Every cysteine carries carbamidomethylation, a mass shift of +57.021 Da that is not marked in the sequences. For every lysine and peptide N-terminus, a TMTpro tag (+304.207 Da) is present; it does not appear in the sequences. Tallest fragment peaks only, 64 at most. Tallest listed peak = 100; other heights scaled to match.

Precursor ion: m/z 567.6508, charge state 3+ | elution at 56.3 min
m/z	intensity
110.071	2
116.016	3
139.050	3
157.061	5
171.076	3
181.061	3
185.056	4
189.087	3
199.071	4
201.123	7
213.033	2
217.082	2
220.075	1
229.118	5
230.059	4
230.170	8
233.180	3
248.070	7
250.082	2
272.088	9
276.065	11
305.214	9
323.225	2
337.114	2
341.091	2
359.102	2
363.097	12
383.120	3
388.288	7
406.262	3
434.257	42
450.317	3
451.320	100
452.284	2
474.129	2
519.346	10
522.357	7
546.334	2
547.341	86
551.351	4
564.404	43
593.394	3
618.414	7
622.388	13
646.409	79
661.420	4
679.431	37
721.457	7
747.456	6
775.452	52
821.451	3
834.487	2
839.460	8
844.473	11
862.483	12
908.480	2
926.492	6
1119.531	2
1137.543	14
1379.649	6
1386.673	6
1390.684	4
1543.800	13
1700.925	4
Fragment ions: y1 +K = 451.320; y2 +L = 564.404; y3 +D = 679.431; y4 +C = 839.460; y5 +S = 926.492; b1 +E = 434.257; b2 +I = 547.341; b3 +V = 646.409; b4 +E = 775.452; b5 +S = 862.483; b7 +CD = 1137.543; y3-H2O = 661.420; y4-H2O = 821.451; y5-H2O = 908.480; b5-H2O = 844.473; b7-H2O = 1119.531; a1 = 406.262; a2 = 519.346; a3 = 618.414; a4 = 747.456; a5 = 834.487; int. ES-CO = 189.087; int. ES-H2O = 199.071; int. VE-CO = 201.123; int. ES = 217.082; int. SC-CO = 220.075; int. VE = 229.118; int. SC-H2O = 230.059; int. SC = 248.070; int. CD = 276.065; int. SCD = 363.097; tag ion = 305.214
Shortlist:
1) EIVESCDLK | firm
Modified residues: only the fixed ones | Elemental formula: C61[13C]14H127N13[15N]4O24S | From protein: Protein transport protein Sec31A (Sec31a, Q9Z2Q1) | Location: 639-647 | Measured neutral mass: 1699.931 Da | Order not shown by the fragments: none

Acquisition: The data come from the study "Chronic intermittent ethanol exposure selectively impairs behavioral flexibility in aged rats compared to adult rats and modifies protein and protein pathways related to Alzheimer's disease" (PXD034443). Derived from Rattus norvegicus. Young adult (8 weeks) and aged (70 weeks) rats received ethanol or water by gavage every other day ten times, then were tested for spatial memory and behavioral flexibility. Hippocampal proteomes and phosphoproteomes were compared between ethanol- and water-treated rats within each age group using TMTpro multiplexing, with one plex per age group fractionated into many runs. Sample details: material: hippocampus; time: young adult (8 weeks old at start); tmt mix: ethanol gavage and water gavage rats; fraction: 17. The protease here was trypsin. Acquisition was done on Q Exactive HF.